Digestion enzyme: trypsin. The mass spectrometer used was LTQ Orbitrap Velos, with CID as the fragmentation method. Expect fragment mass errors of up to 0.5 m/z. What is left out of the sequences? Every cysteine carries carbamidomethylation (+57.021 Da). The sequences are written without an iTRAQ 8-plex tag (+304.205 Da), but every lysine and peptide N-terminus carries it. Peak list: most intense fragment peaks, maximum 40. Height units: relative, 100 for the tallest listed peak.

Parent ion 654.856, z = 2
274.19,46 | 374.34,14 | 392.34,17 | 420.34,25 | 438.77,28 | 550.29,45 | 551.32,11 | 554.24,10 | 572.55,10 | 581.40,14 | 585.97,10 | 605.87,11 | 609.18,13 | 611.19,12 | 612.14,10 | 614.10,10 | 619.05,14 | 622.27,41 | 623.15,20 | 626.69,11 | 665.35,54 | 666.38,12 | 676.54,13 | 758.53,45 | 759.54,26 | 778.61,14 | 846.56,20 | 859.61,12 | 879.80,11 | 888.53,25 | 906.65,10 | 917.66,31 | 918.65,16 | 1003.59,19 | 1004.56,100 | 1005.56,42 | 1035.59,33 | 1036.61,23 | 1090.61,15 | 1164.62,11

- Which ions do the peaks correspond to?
  y2 274.19
y7 846.56
y8 917.66
b1 392.34
b3 550.29
b4 665.35
b5 778.61
b6 906.65
b7 1035.59
b6-H2O 888.53
b3 13C 551.32
b4 13C 666.38
y8 13C 918.65
b7 13C 1036.61

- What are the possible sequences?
  SASDLQEVR (prob. 0.99)

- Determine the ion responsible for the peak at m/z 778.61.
  At m/z 778.61: b5, corresponding to the first 5 residues (SASDL), charge 1+.

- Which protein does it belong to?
  Zinc finger ZZ-type and EF-hand domain containing 1 (Zzef1, D3ZG78, Rattus norvegicus), residues 324 to 332; the same sequence is also encoded elsewhere (other genes: 1).

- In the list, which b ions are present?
  b1, b3, b4, b5, b6 and b7.